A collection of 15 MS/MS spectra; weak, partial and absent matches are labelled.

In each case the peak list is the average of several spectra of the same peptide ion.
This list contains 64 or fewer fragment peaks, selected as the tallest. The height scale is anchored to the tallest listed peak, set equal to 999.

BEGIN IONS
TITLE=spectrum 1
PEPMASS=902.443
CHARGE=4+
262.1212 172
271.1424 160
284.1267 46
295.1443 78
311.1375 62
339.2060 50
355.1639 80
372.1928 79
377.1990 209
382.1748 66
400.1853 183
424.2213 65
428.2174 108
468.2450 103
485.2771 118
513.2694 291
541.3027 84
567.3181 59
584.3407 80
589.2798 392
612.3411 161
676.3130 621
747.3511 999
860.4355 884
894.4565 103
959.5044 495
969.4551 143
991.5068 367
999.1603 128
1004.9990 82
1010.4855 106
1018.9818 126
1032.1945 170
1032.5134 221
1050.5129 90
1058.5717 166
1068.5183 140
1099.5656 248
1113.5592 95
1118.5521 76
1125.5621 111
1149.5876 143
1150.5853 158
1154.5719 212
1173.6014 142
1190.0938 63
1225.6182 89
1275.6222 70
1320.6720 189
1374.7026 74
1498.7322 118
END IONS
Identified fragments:
b4 271.14
internal PDA 284.13
y5++ 295.14
a5 372.19
y3 377.20
b5-H2O 382.17
b5 400.19
a6 485.28
b6 513.27
a7 584.34
y5 589.28
b7 612.34
y6 676.31
y7 747.35
y8 860.44
y9 959.50
y27+++ 999.16
y18++ 1005.00
y10 1058.57
y11 1173.60
y21++ 1190.09
y22++ 1225.62
y12 1320.67
Best match: AAGAELVGMEDLAEQIKKGEMN(+0.98)FDVVIASPDAMR - firm, 99%
Order taken from the database: A1-A4, G8-L12, E14-I16, K17-N22, P30-D31, A32-R34

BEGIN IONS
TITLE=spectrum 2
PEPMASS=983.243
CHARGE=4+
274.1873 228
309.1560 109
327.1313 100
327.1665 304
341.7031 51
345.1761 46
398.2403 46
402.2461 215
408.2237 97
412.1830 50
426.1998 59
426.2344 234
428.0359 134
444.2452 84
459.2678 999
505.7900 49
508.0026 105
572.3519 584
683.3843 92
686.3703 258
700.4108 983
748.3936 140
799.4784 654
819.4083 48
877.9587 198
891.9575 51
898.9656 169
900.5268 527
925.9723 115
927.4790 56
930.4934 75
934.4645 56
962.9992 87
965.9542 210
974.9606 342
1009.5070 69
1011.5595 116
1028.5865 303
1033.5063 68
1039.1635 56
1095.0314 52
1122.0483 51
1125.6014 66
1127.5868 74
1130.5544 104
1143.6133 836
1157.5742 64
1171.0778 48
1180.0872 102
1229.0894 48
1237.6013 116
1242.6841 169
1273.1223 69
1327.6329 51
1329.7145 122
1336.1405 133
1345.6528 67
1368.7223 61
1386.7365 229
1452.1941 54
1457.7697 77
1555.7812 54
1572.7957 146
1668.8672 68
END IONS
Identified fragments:
y2 274.19
b4-H2O 327.17
b4 345.18
internal LGQV 398.24
y3 402.25
b5-H2O 426.23
b5 444.25
y4 459.27
y5 572.35
b18++ 891.96
b19++ 927.48
b20++ 963.00
b11 1009.51
b17 1668.87
Best match: AATTVNGGTVHFKGEVVNAAC(+57.02)AVN(+0.98)MN(+0.98)SVDQTVLLGQVR - good, 85%
Order taken from the database: A1-T4, N6-H11, F12-V17, C21-L33, V37-R38

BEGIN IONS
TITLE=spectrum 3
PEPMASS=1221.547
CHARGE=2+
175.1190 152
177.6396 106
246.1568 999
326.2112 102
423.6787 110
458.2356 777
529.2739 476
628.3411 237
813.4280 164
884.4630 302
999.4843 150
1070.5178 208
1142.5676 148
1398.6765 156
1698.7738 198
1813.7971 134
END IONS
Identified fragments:
y1 175.12
y2 246.16
y4 458.24
y5 529.27
y6 628.34
y8 813.43
y9 884.46
y10 999.48
y11 1070.52
y15 1398.68
Best match: ADSGAQTNNGQAN(+0.98)AAADAGQVAPDAR - tentative, 55%; or ADSGAQTNN(+0.98)GQANAAADAGQVAPDAR - speculative, 30%; or ADSGAQTN(+0.98)NGQANAAADAGQVAPDAR - speculative, 5%
Source protein: Uncharacterized protein YbgS (ybgS, P0AAV6) | Position in protein: 25-50 | Taxon: Escherichia coli

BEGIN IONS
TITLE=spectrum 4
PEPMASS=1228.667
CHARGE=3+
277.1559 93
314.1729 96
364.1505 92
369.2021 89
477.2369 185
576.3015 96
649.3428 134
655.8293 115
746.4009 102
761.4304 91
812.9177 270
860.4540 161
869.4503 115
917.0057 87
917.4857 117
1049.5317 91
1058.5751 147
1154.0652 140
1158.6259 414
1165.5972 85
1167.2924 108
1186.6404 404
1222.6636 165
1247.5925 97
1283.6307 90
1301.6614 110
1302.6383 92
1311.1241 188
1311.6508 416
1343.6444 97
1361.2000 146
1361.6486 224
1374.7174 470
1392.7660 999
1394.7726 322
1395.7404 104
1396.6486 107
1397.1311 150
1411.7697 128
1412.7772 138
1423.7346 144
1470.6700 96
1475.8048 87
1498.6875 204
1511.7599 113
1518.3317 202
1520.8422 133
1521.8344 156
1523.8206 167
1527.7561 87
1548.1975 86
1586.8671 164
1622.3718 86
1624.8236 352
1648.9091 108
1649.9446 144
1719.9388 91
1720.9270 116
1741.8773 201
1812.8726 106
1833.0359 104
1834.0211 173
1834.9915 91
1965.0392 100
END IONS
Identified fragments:
y5++ 277.16
internal EAL 314.17
y3 369.20
b8 649.34
b14++ 655.83
y16++ 860.45
y17++ 917.01
b19-H2O++ 917.49
b12 1049.53
y34+++ 1167.29
b24-NH3++ 1186.64
p-H2O+++ 1222.66
y13-H2O 1374.72
y13 1392.77
a15 1395.74
b15 1423.73
y28++ 1518.33
y14 1520.84
y14 M+1 1521.83
y29++ 1586.87
y30++ 1622.37
y15 1648.91
y16 1719.94
y16 M+1 1720.93
y34-NH3++ 1741.88
y17 1833.04
y17 M+1 1834.02
b20 1965.04
Best match: ALGAGAAHSEALNFIVN(+0.98)TILAQKPELSAQLTAIGHR - fair, 75%; or ALGAGAAHSEALN(+0.98)FIVNTILAQKPELSAQLTAIGHR - speculative, 15%
Source protein: Acetate kinase (ackA, P0A6A3) | Position in protein: 56-91 | Taxon: Escherichia coli

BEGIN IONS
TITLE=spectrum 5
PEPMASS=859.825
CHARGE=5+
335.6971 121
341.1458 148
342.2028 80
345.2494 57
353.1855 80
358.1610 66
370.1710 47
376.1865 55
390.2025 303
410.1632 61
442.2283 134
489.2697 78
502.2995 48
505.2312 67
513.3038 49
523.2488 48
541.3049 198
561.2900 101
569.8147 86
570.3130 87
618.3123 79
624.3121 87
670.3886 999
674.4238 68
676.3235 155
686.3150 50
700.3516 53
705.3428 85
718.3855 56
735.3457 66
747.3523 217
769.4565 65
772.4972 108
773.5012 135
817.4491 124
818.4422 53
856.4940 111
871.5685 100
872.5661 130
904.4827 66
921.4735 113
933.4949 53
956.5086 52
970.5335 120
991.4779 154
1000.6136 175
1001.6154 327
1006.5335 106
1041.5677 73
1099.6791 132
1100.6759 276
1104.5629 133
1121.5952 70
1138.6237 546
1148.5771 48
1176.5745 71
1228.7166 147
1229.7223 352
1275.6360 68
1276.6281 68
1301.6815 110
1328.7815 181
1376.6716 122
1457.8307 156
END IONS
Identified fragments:
y6++ 335.70
internal PDQ 341.15
b4-H2O 353.19
internal PANS 370.17
b5 442.23
y4 502.30
a6 513.30
b6 541.30
y11++ 569.81
y11++ M+1 570.31
y6 670.39
y7 769.46
b8 817.45
b8 M+1 818.44
y8 856.49
b9 904.48
y17++ 921.47
y9 970.53
y10 1041.57
y11-NH3 1121.60
y11 1138.62
b12 1275.64
b12 M+1 1276.63
y12 1301.68
Best match: AGIEAVYLSGWQVAADAN(+0.98)LAASMYPDQSLYPANSVPAVVER - good, 90%
Source protein: Isocitrate lyase (aceA, P0A9G6) | Position in protein: 83-123 | Taxon: Escherichia coli | Order taken from the database: A1-A5, Y7-L8, G10-Q12, V13-Y24, P25-L29, P36-A37, V38-R41

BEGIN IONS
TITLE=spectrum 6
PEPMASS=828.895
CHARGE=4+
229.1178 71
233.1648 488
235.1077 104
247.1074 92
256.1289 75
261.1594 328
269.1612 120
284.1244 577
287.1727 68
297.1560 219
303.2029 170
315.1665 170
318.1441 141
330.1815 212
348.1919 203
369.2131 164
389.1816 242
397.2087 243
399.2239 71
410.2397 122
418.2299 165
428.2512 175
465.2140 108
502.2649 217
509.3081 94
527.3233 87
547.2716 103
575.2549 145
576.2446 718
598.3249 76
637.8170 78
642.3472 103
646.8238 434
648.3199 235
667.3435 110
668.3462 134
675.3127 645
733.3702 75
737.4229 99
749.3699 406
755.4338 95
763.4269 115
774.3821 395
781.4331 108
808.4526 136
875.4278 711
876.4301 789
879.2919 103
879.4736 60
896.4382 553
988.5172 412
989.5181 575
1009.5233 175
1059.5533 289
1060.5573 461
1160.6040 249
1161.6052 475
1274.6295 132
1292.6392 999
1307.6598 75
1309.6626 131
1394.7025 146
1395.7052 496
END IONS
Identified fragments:
internal PGE 284.12
a4 287.17
b4-H2O 297.16
y3 303.20
b4 315.17
internal PGEI 397.21
internal VDLA 399.22
b5-H2O 410.24
y4 418.23
b5 428.25
b6-H2O 509.31
b6 527.32
y5 547.27
y12-H2O++ 637.82
b7 642.35
y12++ 646.82
y6 648.32
b8-H2O 737.42
y7 749.37
b8 755.43
b9-H2O 808.45
y8 896.44
y9 1009.52
y12-H2O 1274.63
y12 1292.64
Best match: AGSVIVDLAAQN(+0.98)GGNC(+57.02)EYTVPGEIFTTEN(+0.98)GVK - fair, 75%; or AGSVIVDLAAQNGGN(+0.98)C(+57.02)EYTVPGEIFTTEN(+0.98)GVK - speculative, 15%
Source protein: NAD(P) transhydrogenase subunit alpha (pntA, P07001) | Position in protein: 277-308 | Taxon: Escherichia coli

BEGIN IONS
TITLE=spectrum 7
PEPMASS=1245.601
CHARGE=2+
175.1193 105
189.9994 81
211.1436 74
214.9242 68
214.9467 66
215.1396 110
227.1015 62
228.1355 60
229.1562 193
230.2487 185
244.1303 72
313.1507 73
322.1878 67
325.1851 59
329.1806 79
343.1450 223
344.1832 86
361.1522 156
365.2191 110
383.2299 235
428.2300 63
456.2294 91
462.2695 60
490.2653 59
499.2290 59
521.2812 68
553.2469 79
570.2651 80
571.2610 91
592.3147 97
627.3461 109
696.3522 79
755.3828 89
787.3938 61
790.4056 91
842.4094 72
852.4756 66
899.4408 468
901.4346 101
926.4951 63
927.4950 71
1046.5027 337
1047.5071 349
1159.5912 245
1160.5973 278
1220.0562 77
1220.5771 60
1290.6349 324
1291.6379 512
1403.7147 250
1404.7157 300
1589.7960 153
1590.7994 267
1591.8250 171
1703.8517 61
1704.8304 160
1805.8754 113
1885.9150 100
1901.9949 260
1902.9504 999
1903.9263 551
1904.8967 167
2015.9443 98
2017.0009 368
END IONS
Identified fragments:
y1 175.12
internal TI 215.14
internal IN 228.14
internal NPT 313.15
y2 322.19
internal INP 325.19
internal TIN 329.18
b4-H2O 343.15
b4 361.15
b5-H2O 456.23
y4 521.28
b6-H2O 570.27
b6-NH3 571.26
y5 592.31
y6 755.38
y7 842.41
y8 899.44
y9 1046.50
y9 M+1 1047.51
y10 1159.59
y10 M+1 1160.60
y11 1290.63
y11 M+1 1291.64
y12 1403.71
y12 M+1 1404.72
y13 1589.80
y13 M+1 1590.80
y13 M+2 1591.83
y14 1704.83
y15 1805.88
y16-NH3 1885.92
y16 1902.95
y16 M+1 1903.93
y17 2017.00
Best match: AGMTINPTN(+0.98)WLMLFGSYAQAFR - firm, 99%
Order taken from the database: A1-T4, Q19-A20

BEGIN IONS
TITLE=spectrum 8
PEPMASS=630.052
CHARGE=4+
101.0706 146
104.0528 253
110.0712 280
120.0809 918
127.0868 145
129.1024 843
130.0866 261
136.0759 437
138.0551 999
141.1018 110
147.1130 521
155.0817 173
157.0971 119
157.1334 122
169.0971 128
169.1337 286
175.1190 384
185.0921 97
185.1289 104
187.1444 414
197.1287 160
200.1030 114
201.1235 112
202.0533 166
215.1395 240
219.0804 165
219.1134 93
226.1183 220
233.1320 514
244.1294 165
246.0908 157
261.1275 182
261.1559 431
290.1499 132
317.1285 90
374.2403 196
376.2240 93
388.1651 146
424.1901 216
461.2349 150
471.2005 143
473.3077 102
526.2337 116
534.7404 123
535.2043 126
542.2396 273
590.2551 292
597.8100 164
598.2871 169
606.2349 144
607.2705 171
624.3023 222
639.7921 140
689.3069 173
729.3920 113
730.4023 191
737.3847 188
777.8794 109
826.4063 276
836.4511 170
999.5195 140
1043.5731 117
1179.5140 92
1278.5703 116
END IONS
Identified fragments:
Imm-Q 101.07
Imm-M 104.05
Imm-H 110.07
Imm-F 120.08
y1-H2O 129.10
y1-NH3 130.09
y1 147.11
b2-CH4SO 155.08
b2 219.08
y2-NH3 244.13
internal GGM 246.09
y2 261.16
internal AAF 290.15
internal GGMA 317.13
y3 374.24
b6-CH4SO 471.20
y4 473.31
b6 535.20
b7-CH4SO 542.24
b7 606.23
b8-CH4SO 689.31
y13++ 777.88
y14++ 826.41
Best match: AM(+15.99)GGMAAFIPSKDEEHNNQVLNK - fair, 80%; or AMGGM(+15.99)AAFIPSKDEEHNNQVLNK - speculative, 10%
Source protein: Malate synthase A (aceB, P08997) | Position in protein: 326-348 | Taxon: Escherichia coli

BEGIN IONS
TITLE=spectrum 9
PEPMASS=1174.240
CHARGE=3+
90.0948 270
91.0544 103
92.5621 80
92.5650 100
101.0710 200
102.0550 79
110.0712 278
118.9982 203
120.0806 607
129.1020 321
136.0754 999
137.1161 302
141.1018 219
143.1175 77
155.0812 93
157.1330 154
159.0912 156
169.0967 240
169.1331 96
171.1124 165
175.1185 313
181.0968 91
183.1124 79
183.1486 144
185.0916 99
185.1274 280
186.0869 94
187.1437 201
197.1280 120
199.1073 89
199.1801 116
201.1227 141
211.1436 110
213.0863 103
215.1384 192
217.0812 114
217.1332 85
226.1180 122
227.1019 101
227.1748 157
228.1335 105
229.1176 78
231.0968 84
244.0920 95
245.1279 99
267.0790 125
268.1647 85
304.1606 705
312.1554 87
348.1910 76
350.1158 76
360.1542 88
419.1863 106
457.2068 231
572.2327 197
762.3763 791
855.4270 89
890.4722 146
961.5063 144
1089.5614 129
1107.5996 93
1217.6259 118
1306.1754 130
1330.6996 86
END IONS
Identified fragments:
Imm-Q 101.07
Imm-E 102.06
Imm-F 120.08
Imm-Y 136.08
internal GL-CO 143.12
a2 157.13
internal GL 171.11
y1 175.12
b2 185.13
internal NA 186.09
internal LL-CO 199.18
internal TE-H2O 213.09
internal PF-CO 217.13
internal LL 227.17
internal LN 228.13
internal TE 231.10
internal PF 245.13
internal YC 267.08
y2 304.16
b3 348.19
internal PFD 360.15
y3 419.19
internal PPFD 457.21
internal PPFDN(+0.98) 572.23
y6 762.38
y7 890.47
y8 961.51
y9 1089.56
y10 1217.63
y23++ 1306.18
y11 1330.70
Best match: ALYCTEN(+0.98)NPPFDN(+0.98)GLLNAQLLQQAKPFVDER - tentative, 40%; or ALYCTENN(+0.98)PPFDN(+0.98)GLLNAQLLQQAKPFVDER - speculative, 30%; or ALYCTEN(+0.98)NPPFDNGLLN(+0.98)AQLLQQAKPFVDER - speculative, 10%; or ALYCTENN(+0.98)PPFDNGLLN(+0.98)AQLLQQAKPFVDER - speculative, 5%
Source protein: Glutamate synthase [NADPH] large chain (gltB, P09831) | Position in protein: 1198-1228 | Taxon: Escherichia coli

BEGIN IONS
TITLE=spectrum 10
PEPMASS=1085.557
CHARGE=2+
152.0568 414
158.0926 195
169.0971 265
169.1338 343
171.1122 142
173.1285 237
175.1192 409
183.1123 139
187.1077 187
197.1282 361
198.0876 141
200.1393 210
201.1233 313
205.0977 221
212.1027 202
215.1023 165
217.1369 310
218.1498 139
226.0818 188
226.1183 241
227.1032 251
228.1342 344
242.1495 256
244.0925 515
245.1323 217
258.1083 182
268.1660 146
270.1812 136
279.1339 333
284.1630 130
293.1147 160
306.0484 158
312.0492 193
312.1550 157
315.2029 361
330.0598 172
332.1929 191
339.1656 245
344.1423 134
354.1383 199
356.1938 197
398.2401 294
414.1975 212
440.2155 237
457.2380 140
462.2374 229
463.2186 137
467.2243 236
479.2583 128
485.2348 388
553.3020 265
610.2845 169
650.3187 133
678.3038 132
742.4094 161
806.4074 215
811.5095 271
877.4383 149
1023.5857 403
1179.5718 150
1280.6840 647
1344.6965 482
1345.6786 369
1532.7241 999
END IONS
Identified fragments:
y2-H2O 200.14
y2-NH3 201.12
y2 218.15
b3 242.15
y3 315.20
b4-NH3 339.17
b4 356.19
y4-CH4SO 398.24
internal GLNE 414.20
a5 457.24
y4 462.24
b5-H2O 467.22
b5 485.23
y8-CH4SO 742.41
y8 806.41
y9 877.44
y13-CH4SO 1280.68
Best match: AGLNEIN(+0.98)LPELQAGSSIM(+15.99)PAK - good, 90%
Source protein: Aspartate ammonia-lyase (aspA, P0AC38) | Position in protein: 307-327 | Taxon: Escherichia coli | Order taken from the database: A1-L3, I6-Q12, G14-I17, A20-K21

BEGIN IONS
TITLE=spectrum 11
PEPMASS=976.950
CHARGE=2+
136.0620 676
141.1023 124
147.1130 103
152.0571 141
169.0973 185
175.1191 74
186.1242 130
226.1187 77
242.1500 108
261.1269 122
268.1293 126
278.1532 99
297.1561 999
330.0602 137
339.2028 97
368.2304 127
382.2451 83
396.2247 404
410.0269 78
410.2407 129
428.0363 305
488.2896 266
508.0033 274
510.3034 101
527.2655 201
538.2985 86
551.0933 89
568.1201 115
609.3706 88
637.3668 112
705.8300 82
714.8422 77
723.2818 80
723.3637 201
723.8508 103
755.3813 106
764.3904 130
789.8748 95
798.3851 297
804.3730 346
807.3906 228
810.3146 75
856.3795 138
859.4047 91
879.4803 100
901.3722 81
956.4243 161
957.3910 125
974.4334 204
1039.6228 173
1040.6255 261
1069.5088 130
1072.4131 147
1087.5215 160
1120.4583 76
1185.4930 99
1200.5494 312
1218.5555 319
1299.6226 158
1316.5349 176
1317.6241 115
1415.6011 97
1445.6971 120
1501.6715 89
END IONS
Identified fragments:
y1 147.11
b3 242.15
internal PAQ 297.16
b4 339.20
a5 382.25
internal PAQV 396.22
b5 410.24
a6 510.30
internal PAQVM 527.27
b6 538.30
a7 609.37
b7 637.37
y6 723.28
y15-H3PO4++ 807.39
y7 810.31
y15++ 856.38
y8-H3PO4 859.40
y8 957.39
y9-H3PO4 974.43
y9 1072.41
y10-H3PO4 1087.52
y10 1185.49
y11-H3PO4 1218.56
y11 1316.53
y12-H3PO4 1317.62
y12 1415.60
y13-H3PO4 1445.70
Best match: AGLPAQVMIDFSHANSS(+79.97)K - fair, 65%; or AGLPAQVMIDFSHANS(+79.97)SK - speculative, 30%
Source protein: Phospho-2-dehydro-3-deoxyheptonate aldolase, Phe-sensitive (aroG, P0AB91) | Position in protein: 256-273 | Taxon: Escherichia coli

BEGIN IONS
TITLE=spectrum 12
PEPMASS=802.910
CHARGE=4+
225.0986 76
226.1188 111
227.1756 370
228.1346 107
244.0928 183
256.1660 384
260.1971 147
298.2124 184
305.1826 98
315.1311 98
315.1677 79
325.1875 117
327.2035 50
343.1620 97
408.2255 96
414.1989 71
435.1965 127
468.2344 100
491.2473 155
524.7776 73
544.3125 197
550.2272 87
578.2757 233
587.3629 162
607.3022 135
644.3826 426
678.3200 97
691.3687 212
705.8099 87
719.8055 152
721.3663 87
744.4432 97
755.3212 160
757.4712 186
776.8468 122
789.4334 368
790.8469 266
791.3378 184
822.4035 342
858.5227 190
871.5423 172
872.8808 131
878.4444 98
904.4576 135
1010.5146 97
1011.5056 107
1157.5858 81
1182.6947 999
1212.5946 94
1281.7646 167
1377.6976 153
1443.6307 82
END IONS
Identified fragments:
internal GAD 244.09
b3 256.17
y2 260.20
internal AGAD 315.13
internal PNL 325.19
b4 327.20
internal GADV 343.16
y5 587.36
y6 644.38
y7 757.47
y8 858.52
y11 1182.69
y21-NH3++ 1212.59
y12 1281.76
y24++ 1377.70
Best match: ALAAGADVVHFDVMDN(+0.98)HYVPNLTIGPMVLK - good, 90%
Source protein: Ribulose-phosphate 3-epimerase (rpe, P0AG07) | Position in protein: 25-54 | Taxon: Escherichia coli | Order taken from the database: A1-A3, G5-A6, D7-Y18, P20-L22, P26-V28, L29-K30

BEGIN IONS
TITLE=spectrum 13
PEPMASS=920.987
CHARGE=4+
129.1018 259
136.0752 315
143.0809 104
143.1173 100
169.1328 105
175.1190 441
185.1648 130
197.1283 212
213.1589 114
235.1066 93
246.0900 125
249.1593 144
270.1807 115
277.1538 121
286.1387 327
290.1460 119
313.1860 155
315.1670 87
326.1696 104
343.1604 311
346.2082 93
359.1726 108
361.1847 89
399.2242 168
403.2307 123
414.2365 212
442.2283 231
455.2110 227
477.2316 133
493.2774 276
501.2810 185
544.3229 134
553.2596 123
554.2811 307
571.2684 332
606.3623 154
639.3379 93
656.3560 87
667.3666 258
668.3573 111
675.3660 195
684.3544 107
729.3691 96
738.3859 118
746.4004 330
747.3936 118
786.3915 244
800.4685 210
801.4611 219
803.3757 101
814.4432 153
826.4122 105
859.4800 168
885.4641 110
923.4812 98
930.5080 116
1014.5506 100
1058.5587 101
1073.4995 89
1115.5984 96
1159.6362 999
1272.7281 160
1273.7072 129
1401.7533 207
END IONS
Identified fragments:
b2 143.08
y1 175.12
y2 290.15
b4 313.19
y3 403.23
b14-H2O++ 639.34
b16-NH3++ 747.39
y7 800.47
y36++++ 885.46
y9 1014.55
y10 1115.60
y12 1273.71
y14 1401.75
Best match: AAVAFLGTAIDAGHTNVLALQSSAAGSATN(+0.98)VGVQILDR - good, 90%
Source protein: Type-1 fimbrial protein, A chain (fimA, P04128) | Position in protein: 92-129 | Taxon: Escherichia coli | Order taken from the database: V3-A4, F5-A24, A25-G26, S27-A28, N30-V31, G32-I35

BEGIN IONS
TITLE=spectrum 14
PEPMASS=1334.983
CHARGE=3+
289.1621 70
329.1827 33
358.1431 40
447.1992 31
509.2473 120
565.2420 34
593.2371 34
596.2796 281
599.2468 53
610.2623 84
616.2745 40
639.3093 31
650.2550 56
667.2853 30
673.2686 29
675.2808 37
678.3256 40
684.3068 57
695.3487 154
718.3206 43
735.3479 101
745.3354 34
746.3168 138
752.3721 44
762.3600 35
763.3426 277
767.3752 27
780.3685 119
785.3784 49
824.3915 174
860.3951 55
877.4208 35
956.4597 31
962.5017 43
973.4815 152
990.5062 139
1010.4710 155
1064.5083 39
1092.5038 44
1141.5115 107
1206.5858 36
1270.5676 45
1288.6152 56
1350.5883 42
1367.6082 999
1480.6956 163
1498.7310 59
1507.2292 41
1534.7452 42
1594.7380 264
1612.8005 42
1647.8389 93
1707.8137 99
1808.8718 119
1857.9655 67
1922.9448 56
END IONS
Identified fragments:
y2 289.16
internal TLN 329.18
internal PEM 358.14
b4 447.20
y4 509.25
b5-NH3 593.24
y5 596.28
b5 610.26
b6-NH3 650.26
b6 667.29
internal PEMWE 673.27
y6-NH3 678.33
y11++ 684.31
y6 695.35
a7 752.37
b7-H2O 762.36
b7-NH3 763.34
b7 780.37
y7 824.39
b8-NH3 860.40
b8 877.42
a9 962.50
b9-NH3 973.48
b9 990.51
y8 1010.47
y9 1141.51
y11-NH3 1350.59
y11 1367.61
y12 1480.70
y28++ 1507.23
y13 1594.74
y14 1707.81
y15 1808.87
Best match: AFNNYGLPIPTATGGATQSGYLTLNLPEMWEVSGYNR - firm, 99%
Source protein: Long-chain fatty acid transport protein (fadL, P10384) | Position in protein: 271-307 | Taxon: Escherichia coli | Order taken from the database: A1-N4, P10-L22, P27-E28, G34-Y35, N36-R37

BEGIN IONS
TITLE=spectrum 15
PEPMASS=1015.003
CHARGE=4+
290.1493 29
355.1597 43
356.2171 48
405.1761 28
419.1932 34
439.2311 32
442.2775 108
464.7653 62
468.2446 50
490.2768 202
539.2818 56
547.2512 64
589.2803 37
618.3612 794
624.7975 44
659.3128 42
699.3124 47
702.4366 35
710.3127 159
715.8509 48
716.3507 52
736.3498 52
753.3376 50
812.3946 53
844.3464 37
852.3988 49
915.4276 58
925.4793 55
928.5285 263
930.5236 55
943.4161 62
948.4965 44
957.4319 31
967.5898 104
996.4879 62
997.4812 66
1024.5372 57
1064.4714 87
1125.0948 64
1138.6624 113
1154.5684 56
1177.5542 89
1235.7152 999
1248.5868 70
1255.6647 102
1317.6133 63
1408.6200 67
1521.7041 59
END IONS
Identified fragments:
b3 290.15
internal PQE 355.16
internal FEQ 405.18
b4 419.19
y4 442.28
y8++ 464.77
internal PQEI 468.24
internal PQEIA 539.28
b5 547.25
y11++ 618.36
internal PQEIAC(+57.02) 699.31
y6 702.44
b6 710.31
y8 928.53
b9 1064.47
y10 1138.66
b10 1177.55
y11 1235.72
b11 1248.59
b12 1408.62
b13 1521.70
Best match: AAFEQYPQEIAC(+57.02)IIVEPVAGN(+0.98)M(+15.99)NC(+57.02)VPPLPEFLPGLR - tentative, 45%; or AAFEQYPQEIAC(+57.02)IIVEPVAGNM(+15.99)N(+0.98)C(+57.02)VPPLPEFLPGLR - tentative, 45%
Source protein: Glutamate-1-semialdehyde 2,1-aminomutase (hemL, P23893) | Position in protein: 189-224 | Taxon: Escherichia coli

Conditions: This one is from Escherichia coli. Fragmentation was carried out by HCD.